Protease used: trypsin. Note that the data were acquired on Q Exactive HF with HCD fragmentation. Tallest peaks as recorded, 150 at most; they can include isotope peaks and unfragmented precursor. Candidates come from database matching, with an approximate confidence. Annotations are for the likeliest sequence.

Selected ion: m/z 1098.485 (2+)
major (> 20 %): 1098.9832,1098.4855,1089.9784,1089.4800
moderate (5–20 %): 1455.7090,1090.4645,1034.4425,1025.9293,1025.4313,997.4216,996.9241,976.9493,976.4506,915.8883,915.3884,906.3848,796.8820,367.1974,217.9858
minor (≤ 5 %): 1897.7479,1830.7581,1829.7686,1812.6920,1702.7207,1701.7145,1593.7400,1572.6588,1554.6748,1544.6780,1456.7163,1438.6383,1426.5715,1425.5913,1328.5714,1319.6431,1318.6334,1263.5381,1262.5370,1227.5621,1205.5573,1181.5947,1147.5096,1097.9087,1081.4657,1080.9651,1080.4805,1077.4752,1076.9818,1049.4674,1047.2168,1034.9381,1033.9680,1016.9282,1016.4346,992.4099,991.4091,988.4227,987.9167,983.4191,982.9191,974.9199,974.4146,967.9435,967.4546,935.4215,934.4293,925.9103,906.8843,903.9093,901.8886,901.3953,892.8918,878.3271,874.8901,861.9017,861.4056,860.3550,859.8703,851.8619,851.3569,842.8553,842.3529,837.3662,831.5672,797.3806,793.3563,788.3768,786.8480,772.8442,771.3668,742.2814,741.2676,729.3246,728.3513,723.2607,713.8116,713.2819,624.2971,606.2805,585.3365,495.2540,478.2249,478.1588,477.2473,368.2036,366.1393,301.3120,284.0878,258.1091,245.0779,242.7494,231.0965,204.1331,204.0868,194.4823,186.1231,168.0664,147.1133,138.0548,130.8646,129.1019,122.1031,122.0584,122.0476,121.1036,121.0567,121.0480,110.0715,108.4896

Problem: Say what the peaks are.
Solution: [(147.1133, "y1 +K"), (204.1331, "y2 +G"), (367.1974, "y3 +Y"), (495.2540, "y4 +Q"), (624.2971, "y5 +E"), (771.3668, "y6 +F"), (934.4293, "y7 +Y"), (1049.4674, "y8 +D"), (1205.5573, "y9 +R"), (1318.6334, "y10 +L"), (1455.7090, "y11 +H"), (728.3513, "y11²⁺"), (796.8820, "y12²⁺ +H"), (861.4056, "y13²⁺ +E"), (976.4506, "y15²⁺ +TE"), (1033.9680, "y16²⁺ +D"), (245.0779, "b2 +ED"), (741.2676, "b6"), (878.3271, "b7 +H"), (991.4091, "b8 +L"), (1147.5096, "b9 +R"), (1262.5370, "b10 +D"), (1425.5913, "b11 +Y"), (1572.6588, "b12 +F"), (1701.7145, "b13 +E"), (851.3569, "b13²⁺"), (1829.7686, "b14 +Q"), (915.3884, "b14²⁺"), (996.9241, "b15²⁺ +Y"), (1025.4313, "b16²⁺ +G"), (129.1019, "y1-H2O"), (186.1231, "y2-H2O"), (477.2473, "y4-H2O"), (478.2249, "y4-NH3"), (606.2805, "y5-H2O"), (788.3768, "y12-NH3²⁺"), (967.4546, "y15-H2O²⁺"), (967.9435, "y15-NH3²⁺"), (723.2607, "b6-H2O"), (1554.6748, "b12-H2O"), (842.3529, "b13-H2O²⁺"), (906.3848, "b14-H2O²⁺"), (987.9167, "b15-H2O²⁺"), (1016.4346, "b16-H2O²⁺"), (1544.6780, "a12"), (1089.4800, "precursor-H2O²⁺"), (1098.4855, "precursor²⁺"), (231.0965, "internal-TE"), (258.1091, "internal-EQ"), (110.0715, "H immonium"), (368.2036, "y3+i"), (797.3806, "y12²⁺+i"), (842.8553, "b13-H2O²⁺+i"), (851.8619, "b13²⁺+i"), (861.9017, "y13²⁺+i"), (906.8843, "b14-H2O²⁺+i"), (915.8883, "b14²⁺+i"), (976.9493, "y15²⁺+i"), (988.4227, "b15-H2O²⁺+i"), (992.4099, "b8+i"), (997.4216, "b15²⁺+i"), (1016.9282, "b16-H2O²⁺+i"), (1025.9293, "b16²⁺+i"), (1089.9784, "precursor-H2O²⁺+i"), (1098.9832, "precursor²⁺+i"), (1263.5381, "b10+i"), (1319.6431, "y10+i"), (1456.7163, "y11+i"), (1702.7207, "b13+i"), (1830.7581, "b14+i")]

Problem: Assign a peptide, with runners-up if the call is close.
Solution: EDTEEHHLRDYFEQYGK
P(correct): 99%

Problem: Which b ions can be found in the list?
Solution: b2, b6, b7, b8, b9, b10, b11, b12, b13, b14, b15 and b16.

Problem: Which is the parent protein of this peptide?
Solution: Heterogeneous nuclear ribonucleoprotein A1 (Hnrnpa1, P49312), residues 114 to 130.

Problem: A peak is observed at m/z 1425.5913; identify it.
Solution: It is b11 at m/z 1425.5913: the first 11 residues (EDTEEHHLRDY), charge 1+.

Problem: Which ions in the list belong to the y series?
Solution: y1, y2, y3, y4, y5, y6, y7, y8, y9, y10, y11, y12, y13, y15 and y16.